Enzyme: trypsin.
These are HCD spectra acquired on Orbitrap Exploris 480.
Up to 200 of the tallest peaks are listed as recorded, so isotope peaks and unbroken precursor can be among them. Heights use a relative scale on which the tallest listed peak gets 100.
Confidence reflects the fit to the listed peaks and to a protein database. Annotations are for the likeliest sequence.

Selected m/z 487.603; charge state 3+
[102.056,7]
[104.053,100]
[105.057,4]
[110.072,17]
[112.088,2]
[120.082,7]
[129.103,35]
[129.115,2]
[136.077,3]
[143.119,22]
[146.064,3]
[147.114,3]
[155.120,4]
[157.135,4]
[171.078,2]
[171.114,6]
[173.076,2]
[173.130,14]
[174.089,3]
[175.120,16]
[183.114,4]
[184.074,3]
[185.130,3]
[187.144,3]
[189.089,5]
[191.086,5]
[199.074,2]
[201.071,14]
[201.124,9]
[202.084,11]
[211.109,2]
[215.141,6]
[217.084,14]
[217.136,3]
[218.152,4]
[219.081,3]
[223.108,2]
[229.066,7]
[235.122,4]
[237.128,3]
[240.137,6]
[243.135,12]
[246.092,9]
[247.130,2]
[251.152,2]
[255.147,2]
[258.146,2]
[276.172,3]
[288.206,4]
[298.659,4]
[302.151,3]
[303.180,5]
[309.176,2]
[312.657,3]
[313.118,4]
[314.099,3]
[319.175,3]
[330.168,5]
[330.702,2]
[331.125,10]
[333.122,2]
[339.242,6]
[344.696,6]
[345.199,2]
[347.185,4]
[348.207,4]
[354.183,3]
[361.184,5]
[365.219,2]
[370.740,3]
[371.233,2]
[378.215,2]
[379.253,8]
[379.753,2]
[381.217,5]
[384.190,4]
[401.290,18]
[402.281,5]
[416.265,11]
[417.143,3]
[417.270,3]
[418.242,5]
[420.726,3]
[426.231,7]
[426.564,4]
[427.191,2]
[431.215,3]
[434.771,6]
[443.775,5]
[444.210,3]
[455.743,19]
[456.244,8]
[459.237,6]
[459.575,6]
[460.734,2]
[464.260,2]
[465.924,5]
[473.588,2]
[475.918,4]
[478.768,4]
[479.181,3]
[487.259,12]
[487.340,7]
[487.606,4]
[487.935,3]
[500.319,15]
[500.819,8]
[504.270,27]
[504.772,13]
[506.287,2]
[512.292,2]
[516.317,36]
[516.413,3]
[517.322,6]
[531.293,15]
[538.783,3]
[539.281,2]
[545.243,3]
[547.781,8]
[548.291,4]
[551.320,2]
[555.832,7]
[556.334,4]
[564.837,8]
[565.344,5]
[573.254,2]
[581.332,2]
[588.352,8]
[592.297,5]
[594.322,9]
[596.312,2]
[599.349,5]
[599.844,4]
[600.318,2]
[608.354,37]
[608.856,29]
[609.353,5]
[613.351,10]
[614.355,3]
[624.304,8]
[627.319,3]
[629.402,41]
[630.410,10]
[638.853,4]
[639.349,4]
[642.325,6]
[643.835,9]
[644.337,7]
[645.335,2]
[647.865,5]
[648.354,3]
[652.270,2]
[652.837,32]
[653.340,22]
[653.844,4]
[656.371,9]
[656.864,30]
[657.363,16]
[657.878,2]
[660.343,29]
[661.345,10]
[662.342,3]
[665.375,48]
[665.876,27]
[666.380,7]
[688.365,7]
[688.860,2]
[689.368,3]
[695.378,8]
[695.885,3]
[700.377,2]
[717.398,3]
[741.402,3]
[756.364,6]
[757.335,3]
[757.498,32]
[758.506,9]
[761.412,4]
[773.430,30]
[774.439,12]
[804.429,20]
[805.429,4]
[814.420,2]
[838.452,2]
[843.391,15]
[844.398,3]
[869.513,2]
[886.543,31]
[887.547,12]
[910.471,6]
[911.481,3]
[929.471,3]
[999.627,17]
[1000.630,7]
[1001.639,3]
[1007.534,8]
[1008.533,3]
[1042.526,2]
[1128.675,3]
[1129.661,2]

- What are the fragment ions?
  104.053  immonium M
665.375  y11^2+
629.402  y5
608.354  y10^2+
516.317  y4
757.498  y6
886.543  y7
656.864  y11-17^2+
608.856  y10^2+ isotope
665.876  y11^2+ isotope
401.290  y3
999.627  y8
657.363  y11-17^2+ isotope
175.120  y1
500.319  y8^2+
217.084  SE internal
243.135  EL internal
887.547  y7 isotope
202.084  NS internal
331.125  NSE internal
630.410  y5 isotope
758.506  y6 isotope
246.092  b2
643.835  b11^2+
656.371  y11-18^2+
564.837  y9^2+
500.819  y8^2+ isotope
379.253  y6^2+
1000.630  y8 isotope
644.337  b11^2+ isotope
555.832  y9-18^2+
102.056  immonium E
229.066  b2-17
666.380  y11^2+ 2nd isotope
215.141  EL-28 internal
434.771  y7-18^2+
240.137  EK-18 internal
517.322  y4 isotope
189.089  SE-28 internal
330.168  SEL internal
565.344  y9^2+ isotope
599.349  y10-18^2+
443.775  y7^2+
609.353  y10^2+ 2nd isotope
288.206  y2
556.334  y9-18^2+ isotope
313.118  NSE-18 internal
105.057  immonium M isotope
370.740  y6-17^2+
1001.639  y8 2nd isotope
184.074  NS-18 internal
174.089  NS-28 internal
444.210  NSEL internal
1128.675  y9
371.233  LEK internal
129.115  immonium R
199.074  SE-18 internal
869.513  y7-17
258.146  EK internal
333.122  b3
379.753  y6^2+ isotope
112.088  immonium R-17

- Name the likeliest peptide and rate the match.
  MNSELEKIDLIR (confident)

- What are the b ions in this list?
  b2, b3 and b11.